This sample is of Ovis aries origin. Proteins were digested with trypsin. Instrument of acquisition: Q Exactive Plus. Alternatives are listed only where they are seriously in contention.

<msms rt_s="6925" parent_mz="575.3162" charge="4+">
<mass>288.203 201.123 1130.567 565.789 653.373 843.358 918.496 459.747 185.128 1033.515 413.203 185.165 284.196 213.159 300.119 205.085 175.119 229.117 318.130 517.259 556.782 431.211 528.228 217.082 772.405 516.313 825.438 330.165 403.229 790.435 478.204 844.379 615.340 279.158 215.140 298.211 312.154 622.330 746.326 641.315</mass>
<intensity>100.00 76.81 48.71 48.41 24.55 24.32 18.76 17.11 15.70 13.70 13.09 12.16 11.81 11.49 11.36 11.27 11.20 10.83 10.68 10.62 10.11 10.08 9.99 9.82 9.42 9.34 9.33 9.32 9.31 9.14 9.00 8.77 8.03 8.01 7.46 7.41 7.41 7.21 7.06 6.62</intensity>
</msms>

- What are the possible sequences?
  DITDTLLAIVIPN[Deamidated]GAHHLDLR
Assignment confidence: near certain

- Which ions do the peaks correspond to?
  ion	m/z
y1	175.12
LA internal	185.13
IV-CO internal	185.17
a2	201.12
IV internal	213.16
IT internal	215.14
TD internal	217.08
b2	229.12
AIV internal	284.20
y2	288.20
LLA internal	298.21
TDT-H2O internal	300.12
b3-H2O	312.15
TDT internal	318.13
b3	330.17
y3	403.23
ITDT internal	431.21
y8++	459.75
PN[Deamidated]GAH internal	478.20
y4	516.31
y9++	517.26
b5-H2O	528.23
y10-H2O++	556.78
y10++	565.79
y11++	622.33
b6-H2O	641.32
y5	653.37
b7	772.41
y6	790.44
b8-H2O	825.44
y8	918.50
y9	1033.52
y10	1130.57

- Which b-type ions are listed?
  b2, b3 and b7.

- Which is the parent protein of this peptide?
  Prolylcarboxypeptidase (PRCP, A0AC11CM30), residues 441 to 461 (other genes whose proteins hold it: 1).

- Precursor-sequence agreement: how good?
  Calculated m/z 575.3168 implies an error of -1.0 ppm.